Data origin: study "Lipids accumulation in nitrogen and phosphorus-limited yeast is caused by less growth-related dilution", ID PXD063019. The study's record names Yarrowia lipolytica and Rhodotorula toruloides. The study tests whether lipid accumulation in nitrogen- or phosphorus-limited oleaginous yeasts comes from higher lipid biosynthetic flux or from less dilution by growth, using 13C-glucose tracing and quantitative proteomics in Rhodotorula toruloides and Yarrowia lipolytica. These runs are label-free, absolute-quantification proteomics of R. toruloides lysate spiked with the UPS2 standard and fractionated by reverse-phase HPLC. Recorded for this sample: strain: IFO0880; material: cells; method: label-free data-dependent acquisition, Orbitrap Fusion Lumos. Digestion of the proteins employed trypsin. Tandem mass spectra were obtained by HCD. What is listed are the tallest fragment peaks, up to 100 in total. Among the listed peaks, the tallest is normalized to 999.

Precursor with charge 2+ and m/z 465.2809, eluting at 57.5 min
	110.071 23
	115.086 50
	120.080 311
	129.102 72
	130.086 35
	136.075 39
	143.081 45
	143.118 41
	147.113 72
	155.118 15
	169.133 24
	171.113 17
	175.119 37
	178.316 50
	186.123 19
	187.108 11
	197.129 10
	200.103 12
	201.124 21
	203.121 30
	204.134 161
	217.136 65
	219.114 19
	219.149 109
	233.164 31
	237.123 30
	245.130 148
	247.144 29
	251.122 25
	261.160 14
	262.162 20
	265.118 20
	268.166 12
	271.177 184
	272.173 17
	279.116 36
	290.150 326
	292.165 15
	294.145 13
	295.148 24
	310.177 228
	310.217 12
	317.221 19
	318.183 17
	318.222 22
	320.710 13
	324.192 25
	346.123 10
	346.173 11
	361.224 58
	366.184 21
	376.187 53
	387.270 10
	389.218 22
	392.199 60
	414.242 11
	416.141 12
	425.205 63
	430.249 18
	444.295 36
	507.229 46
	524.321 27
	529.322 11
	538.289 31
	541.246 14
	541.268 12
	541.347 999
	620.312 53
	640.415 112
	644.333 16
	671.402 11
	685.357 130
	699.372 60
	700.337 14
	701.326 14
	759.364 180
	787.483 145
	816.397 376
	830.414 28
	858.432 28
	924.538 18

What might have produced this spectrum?
AAFVPGLVR - 99%

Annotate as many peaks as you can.
175.119 y1 | 387.270 y3 | 444.295 y4 | 541.347 y5 | 271.177 y5^2 | 640.415 y6 | 320.710 y6^2 | 787.483 y7 | 143.081 b2 | 290.150 b3 | 389.218 b4 | 524.321 y5-NH3 | 115.086 a2 | 361.224 a4 | 143.118 internal GL-CO | 169.133 internal VP-CO | 171.113 internal GL | 197.129 internal VP | 219.114 internal AF | 219.149 internal FV-CO | 247.144 internal FV | 268.166 internal PGL | 318.183 internal AFV | 120.080 Imm-F